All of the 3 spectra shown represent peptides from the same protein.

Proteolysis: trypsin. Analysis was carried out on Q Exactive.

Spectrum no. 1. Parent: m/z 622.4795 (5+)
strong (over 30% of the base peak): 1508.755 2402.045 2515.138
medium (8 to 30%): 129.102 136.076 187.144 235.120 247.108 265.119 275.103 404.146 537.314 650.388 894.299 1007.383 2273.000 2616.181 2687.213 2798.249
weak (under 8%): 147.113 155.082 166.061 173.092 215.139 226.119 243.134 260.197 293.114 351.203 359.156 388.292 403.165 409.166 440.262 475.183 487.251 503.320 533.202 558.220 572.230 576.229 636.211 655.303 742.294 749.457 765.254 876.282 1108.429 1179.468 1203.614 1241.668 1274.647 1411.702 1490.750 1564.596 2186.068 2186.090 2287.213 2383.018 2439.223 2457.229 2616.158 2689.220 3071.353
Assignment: EYEATLEECCAKDDPHACYSTVFDKLK, 0.99
Peak identities: {"147.11": "y(1)", "260.20": "y(2)", "388.29": "y(3)", "503.32": "y(4)", "650.39": "y(5)", "749.46": "y(6)", "1203.61": "y(10)", "1274.65": "y(11)", "1411.70": "y(12)", "1508.76": "y(13)", "2273.00": "y(20)", "2402.05": "y(21)", "2515.14": "y(22)", "2616.18": "y(23)", "2687.21": "y(24)", "293.11": "b(2)", "129.10": "y(1)-H2O", "1490.75": "y(13)-H2O", "2798.25": "y(25)-H2O", "275.10": "b(2)-H2O", "404.15": "b(3)-H2O", "475.18": "b(4)-H2O", "576.23": "b(5)-H2O", "265.12": "a(2)", "155.08": "internal AT-H2O", "173.09": "internal AT", "187.14": "internal TL-CO", "215.14": "internal TL", "235.12": "internal PH", "243.13": "internal LE", "359.16": "internal KDD", "409.17": "internal PHAC", "572.23": "internal PHACY", "136.08": "immonium Y"}

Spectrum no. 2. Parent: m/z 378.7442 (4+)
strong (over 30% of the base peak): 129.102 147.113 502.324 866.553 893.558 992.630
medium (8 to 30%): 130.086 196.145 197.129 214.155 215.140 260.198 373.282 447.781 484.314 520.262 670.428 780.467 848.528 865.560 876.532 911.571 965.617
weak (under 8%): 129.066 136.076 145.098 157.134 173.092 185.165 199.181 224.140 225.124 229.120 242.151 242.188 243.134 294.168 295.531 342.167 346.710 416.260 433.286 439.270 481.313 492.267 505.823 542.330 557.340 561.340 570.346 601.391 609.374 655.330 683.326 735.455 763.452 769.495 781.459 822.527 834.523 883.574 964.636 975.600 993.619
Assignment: QIKKQTALVELLK, 0.99
Peak identities: {"147.11": "y(1)", "260.20": "y(2)", "373.28": "y(3)", "502.32": "y(4)", "601.39": "y(5)", "242.15": "b(2)", "911.57": "b(8)", "505.82": "b(9)^2", "570.35": "b(10)^2", "129.10": "y(1)-H2O", "130.09": "y(1)-NH3", "242.19": "y(2)-H2O", "484.31": "y(4)-H2O", "224.14": "b(2)-H2O", "225.12": "b(2)-NH3", "481.31": "b(4)-NH3", "609.37": "b(5)-NH3", "780.47": "b(7)-H2O", "781.46": "b(7)-NH3", "893.56": "b(8)-H2O", "992.63": "b(9)-H2O", "993.62": "b(9)-NH3", "561.34": "b(10)-H2O^2", "214.16": "a(2)", "883.57": "a(8)", "145.10": "internal TA-CO", "173.09": "internal TA", "215.14": "internal EL-CO", "229.12": "internal VE", "243.13": "internal EL"}

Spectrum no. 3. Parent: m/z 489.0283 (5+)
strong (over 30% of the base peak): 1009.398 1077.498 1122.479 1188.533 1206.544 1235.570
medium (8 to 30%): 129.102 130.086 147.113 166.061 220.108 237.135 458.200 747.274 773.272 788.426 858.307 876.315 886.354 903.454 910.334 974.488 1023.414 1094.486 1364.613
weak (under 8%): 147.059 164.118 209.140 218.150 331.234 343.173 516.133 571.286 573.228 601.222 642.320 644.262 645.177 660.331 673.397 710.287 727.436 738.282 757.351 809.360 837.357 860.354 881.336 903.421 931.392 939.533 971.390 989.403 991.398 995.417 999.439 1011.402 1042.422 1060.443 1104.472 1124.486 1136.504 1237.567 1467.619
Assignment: VHKECCHGDLLECADDRADLAK, 0.99
Peak identities: {"147.11": "y(1)", "218.15": "y(2)", "331.23": "y(3)", "673.40": "y(6)", "788.43": "y(7)", "903.45": "y(8)", "974.49": "y(9)", "1077.50": "y(10)", "1206.54": "y(11)", "237.14": "b(2)", "837.36": "b(7)", "1009.40": "b(9)", "1122.48": "b(10)", "1235.57": "b(11)", "1364.61": "b(12)", "1467.62": "b(13)", "129.10": "y(1)-H2O", "130.09": "y(1)-NH3", "1188.53": "y(11)-H2O", "1094.49": "y(20)-NH3^2", "1104.47": "b(10)-H2O", "209.14": "a(2)", "809.36": "a(7)", "343.17": "internal DRA", "458.20": "internal ADDR"}

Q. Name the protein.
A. Albumin (ALB, P02769, Bos taurus).

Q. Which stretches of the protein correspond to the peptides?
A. VHKECCHGDLLECADDRADLAK (264-285), EYEATLEECCAKDDPHACYSTVFDKLK (375-401), QIKKQTALVELLK (545-557).

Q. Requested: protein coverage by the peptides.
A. 62 of 607 residues, which is 10%.